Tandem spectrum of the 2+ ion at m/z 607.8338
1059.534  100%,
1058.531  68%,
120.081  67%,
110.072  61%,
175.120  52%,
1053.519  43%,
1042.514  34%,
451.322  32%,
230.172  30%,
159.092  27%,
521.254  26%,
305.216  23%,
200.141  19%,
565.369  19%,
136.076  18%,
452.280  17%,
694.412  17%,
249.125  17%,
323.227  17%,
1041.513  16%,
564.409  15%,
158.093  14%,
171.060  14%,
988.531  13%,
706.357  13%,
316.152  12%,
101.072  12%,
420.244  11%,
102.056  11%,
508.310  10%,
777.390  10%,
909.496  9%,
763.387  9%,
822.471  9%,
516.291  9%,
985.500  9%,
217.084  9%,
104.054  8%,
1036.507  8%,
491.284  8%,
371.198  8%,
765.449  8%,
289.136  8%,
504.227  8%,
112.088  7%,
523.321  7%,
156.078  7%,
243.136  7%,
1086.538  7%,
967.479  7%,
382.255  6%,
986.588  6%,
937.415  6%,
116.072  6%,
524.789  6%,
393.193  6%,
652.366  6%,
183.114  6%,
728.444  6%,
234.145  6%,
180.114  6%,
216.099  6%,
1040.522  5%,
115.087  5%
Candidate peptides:
  [TMTpro]-FLEQSMR | very high, 99%
PTMs: a TMTpro tag on the N-terminus
Formula: C47[13C]7H88N12[15N]2O15S
Precursor error: +6.6 ppm
Share of listed intensity explained: 30%
Backbone bonds with an ion: 6 of 6
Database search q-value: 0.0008
Protein match: Rho guanine nucleotide exchange factor 17 (Arhgef17, Q80U35)
Protein positions: 1181-1187
Taxon: Mus musculus
Order taken from the database: none
Annotation: {"120.08": "Imm-F", "175.12": "y_1", "521.25": "y_4", "305.22": "intact tag", "565.37": "b_2", "452.28": "b_1", "694.41": "b_3", "158.09": "y_1-NH3", "101.07": "Imm-Q", "102.06": "Imm-E", "909.50": "b_5", "763.39": "y_6", "822.47": "b_4", "104.05": "Imm-M", "289.14": "y_2-NH3", "504.23": "y_4-NH3", "112.09": "Imm-R-NH3", "393.19": "y_3"}

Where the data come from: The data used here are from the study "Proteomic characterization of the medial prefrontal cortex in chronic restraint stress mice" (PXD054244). Species of origin: Mus musculus. The digestion used trypsin. Instrument for these spectra: Orbitrap Fusion Lumos.